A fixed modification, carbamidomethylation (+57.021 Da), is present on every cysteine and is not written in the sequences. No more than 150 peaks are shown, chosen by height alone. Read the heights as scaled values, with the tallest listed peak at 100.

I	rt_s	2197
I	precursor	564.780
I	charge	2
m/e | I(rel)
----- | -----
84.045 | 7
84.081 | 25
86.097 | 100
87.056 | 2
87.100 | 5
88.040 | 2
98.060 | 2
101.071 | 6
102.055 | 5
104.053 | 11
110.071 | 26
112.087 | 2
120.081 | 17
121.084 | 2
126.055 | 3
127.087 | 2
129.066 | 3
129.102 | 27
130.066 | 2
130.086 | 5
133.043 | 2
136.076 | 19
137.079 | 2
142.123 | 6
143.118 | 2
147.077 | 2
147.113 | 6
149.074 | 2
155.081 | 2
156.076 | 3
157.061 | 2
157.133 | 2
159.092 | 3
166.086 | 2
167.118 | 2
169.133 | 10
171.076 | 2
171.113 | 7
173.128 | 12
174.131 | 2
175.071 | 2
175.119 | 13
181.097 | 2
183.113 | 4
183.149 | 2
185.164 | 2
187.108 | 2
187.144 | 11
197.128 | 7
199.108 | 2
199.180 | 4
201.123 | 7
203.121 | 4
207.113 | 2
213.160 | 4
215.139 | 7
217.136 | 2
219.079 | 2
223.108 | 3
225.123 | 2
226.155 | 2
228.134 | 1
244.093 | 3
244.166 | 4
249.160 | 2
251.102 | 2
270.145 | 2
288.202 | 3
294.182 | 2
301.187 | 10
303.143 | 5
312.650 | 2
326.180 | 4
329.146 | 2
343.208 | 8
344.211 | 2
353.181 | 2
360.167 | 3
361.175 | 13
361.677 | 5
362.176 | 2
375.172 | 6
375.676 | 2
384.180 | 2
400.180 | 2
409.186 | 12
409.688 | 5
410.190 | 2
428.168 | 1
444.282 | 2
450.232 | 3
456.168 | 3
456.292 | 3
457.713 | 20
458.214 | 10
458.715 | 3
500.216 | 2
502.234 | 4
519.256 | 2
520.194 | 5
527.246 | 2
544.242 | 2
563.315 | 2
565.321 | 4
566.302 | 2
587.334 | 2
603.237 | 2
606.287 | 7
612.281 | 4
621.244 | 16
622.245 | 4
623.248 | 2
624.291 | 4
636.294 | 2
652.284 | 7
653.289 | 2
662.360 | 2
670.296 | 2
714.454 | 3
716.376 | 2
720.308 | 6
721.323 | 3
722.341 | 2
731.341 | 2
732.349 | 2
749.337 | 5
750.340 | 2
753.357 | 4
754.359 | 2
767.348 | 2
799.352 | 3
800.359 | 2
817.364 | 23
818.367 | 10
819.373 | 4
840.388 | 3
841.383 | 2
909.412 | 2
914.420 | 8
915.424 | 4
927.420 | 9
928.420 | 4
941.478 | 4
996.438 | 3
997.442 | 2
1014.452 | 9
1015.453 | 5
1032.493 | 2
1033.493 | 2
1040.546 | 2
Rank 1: ITPPVTCGHF
Est. probability: 99%
Modifications: only the fixed ones | Elemental formula: C51H77N13O14S | Calculated mass: 1127.5434 Da | Stretches of unproven order: I1-T2
What each peak is: Imm-L/I at 86.097, Imm-H at 110.071, y7 at 817.364, y8²⁺ at 457.713, Imm-F at 120.081, y5 at 621.244, internal VT-CO at 173.128, y7²⁺ at 409.186, a2 at 187.144, y8²⁺ isotope at 458.214, y7 isotope at 818.367, y8 at 914.420, internal TP-CO at 171.113, internal VT at 201.123, b2-H2O at 197.128, b2 at 215.139, internal PVTCGH at 652.284, y6 at 720.308, y7²⁺ isotope at 409.688, y4 at 520.194, Imm-L/I isotope at 87.100, y2 at 303.143, y5 isotope at 622.245, internal PPVTCG at 612.281, internal VT-H2O at 183.113, y7 2nd isotope at 819.373, y8 isotope at 915.424, y3 at 360.167, internal TCGH at 456.168, y8²⁺ 2nd isotope at 458.715, y7-H2O at 799.352, b3-H2O at 294.182, internal PVTCGH isotope at 653.289, Imm-C(cam) at 133.043, y1 at 166.086, y7²⁺ 2nd isotope at 410.190, internal TP-H2O at 181.097, y5 2nd isotope at 623.248, y7-H2O²⁺ at 400.180, internal TP at 199.108, y5-H2O at 603.237, internal VT-CO isotope at 174.131, y7-H2O isotope at 800.359, Imm-F isotope at 121.084

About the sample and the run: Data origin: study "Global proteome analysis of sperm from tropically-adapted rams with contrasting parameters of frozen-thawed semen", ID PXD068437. The sample was taken from Ovis aries. Recorded for this sample: strain: hair sheep. The sample was digested using trypsin. MS/MS acquired on Q Exactive Plus.